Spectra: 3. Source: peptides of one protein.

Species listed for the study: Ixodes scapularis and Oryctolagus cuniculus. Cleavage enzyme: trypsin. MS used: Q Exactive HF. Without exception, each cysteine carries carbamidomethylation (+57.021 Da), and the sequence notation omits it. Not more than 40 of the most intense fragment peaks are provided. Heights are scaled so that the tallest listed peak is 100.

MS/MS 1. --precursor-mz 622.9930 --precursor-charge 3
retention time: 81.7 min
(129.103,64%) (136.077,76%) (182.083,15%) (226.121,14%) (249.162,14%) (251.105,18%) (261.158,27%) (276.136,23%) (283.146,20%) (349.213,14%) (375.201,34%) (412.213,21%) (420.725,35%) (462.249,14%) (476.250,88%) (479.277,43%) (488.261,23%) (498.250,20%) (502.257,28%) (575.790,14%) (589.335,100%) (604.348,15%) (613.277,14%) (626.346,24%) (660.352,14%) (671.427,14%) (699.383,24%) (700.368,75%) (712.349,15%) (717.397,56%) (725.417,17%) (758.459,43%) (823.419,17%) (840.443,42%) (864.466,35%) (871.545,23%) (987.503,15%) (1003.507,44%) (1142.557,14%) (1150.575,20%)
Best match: KVNHFVDYFQLTNNK
P(correct): 99%
Marked peaks:
261.158	y2
375.201	y3
476.250	y4
589.335	y5
717.397	y6
864.466	y7
1142.557	y9
479.277	b4
626.346	b5
725.417	b6
840.443	b7
420.725	b7++
1003.507	b8
502.257	b8++
1150.575	b9
575.790	b9++
129.103	y1-H2O
699.383	y6-H2O
700.368	y6-NH3
462.249	b4-NH3
823.419	b7-NH3
412.213	b7-NH3++
276.136	FQ internal
498.250	VNHF internal
136.077	Y immonium

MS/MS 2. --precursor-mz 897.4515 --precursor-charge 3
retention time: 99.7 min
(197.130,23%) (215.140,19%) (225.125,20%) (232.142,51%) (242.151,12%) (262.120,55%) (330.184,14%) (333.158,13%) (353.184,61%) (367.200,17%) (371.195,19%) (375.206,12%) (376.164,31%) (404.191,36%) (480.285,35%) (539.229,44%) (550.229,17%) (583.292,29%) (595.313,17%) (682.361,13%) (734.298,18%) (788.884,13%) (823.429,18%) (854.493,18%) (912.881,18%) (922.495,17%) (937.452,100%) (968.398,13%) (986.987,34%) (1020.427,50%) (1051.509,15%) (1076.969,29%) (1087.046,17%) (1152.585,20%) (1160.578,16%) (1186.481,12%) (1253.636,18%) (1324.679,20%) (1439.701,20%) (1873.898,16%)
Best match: ELQFTVVPAEHDATTEVEVDLGYK
P(correct): 99%
Marked peaks:
367.200	y3
480.285	y4
595.313	y5
823.429	y7
922.495	y8
1152.585	y10
1253.636	y11
1324.679	y12
1439.701	y13
788.884	y14++
1873.898	y17
937.452	y17++
986.987	y18++
1087.046	y20++
1160.578	y21++
371.195	b3
225.125	b2-H2O
353.184	b3-H2O
215.140	a2
197.130	VP internal
242.151	LQ internal
550.229	PAEHD internal

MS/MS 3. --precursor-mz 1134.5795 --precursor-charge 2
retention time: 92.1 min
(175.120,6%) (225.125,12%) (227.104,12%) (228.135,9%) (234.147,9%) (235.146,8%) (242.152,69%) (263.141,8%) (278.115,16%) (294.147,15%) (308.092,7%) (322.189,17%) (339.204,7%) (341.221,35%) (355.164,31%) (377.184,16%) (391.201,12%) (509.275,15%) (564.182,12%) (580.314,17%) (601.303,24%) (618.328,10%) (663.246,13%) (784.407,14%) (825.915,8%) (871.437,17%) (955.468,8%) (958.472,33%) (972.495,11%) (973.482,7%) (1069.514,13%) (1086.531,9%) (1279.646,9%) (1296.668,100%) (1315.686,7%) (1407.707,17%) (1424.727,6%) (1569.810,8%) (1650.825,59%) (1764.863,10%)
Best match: LQVYNPEQPLQSSGFAFQSK
P(correct): 99%
Marked peaks:
234.147	y2
509.275	y4
580.314	y5
784.407	y7
871.437	y8
958.472	y9
1086.531	y10
1296.668	y12
1424.727	y13
1650.825	y15
825.915	y15++
1764.863	y16
242.152	b2
341.221	b3
618.328	b5
972.495	b8
1279.646	y12-NH3
1407.707	y13-NH3
225.125	b2-NH3
601.303	b5-NH3
227.104	PE internal
228.135	QV internal
235.146	VY-CO internal
263.141	VY internal
278.115	YN internal
339.204	QPL internal
355.164	PEQ internal
377.184	VYN internal
391.201	QVY internal

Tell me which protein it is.
Hemelipoglycoprotein, putative (IscW_ISCW021709, B7Q406, Ixodes scapularis).